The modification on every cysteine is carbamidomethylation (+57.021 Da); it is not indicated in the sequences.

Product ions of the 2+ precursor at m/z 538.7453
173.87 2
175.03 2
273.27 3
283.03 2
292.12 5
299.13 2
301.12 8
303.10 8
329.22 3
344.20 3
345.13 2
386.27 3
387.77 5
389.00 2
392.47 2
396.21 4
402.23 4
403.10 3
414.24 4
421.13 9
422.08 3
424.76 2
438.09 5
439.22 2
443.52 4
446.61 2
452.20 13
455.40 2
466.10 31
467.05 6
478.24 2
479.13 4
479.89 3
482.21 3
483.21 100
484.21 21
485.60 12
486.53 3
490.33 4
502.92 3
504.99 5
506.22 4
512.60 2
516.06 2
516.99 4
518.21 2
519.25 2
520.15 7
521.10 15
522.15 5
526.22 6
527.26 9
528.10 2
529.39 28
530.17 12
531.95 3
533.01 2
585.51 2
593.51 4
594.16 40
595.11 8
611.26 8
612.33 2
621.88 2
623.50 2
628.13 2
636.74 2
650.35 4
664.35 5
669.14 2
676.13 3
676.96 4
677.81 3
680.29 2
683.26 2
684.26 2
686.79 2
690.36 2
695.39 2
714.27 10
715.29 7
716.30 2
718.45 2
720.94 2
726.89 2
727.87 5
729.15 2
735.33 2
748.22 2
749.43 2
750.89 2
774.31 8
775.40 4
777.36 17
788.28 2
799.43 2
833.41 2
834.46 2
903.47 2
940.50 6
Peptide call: (ac)-MEYQPGPGR, probability 99%
Modifications: acetylation on the N-terminus | Calculated monoisotopic mass: 1075.4757 Da | Backbone bonds with an ion: 6 of 8 | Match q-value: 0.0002
Identified fragments: y1 (175.03) | b2 (303.10) | y3 (329.22) | a3 (438.09) | y8^2 (452.20) | b3 (466.10) | b3 iso1 (467.05) | y5 (483.21) | y5 iso1 (484.21) | b4 (594.16) | b4 iso1 (595.11) | y6 (611.26) | y6 iso1 (612.33) | b6 (748.22) | y7 (774.31) | y7 iso1 (775.40) | y8 (903.47)

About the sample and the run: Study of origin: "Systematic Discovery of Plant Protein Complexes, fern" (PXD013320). Sample from Ceratopteris richardii. Recorded for this sample: run type: fraction series; material: frond extract; extract: native extract, size exclusion chromatography. Enzymatic digestion was performed using trypsin. Acquisition instrument: Orbitrap Fusion. Low-resolution MS/MS; allow 0.5 m/z on fragment masses.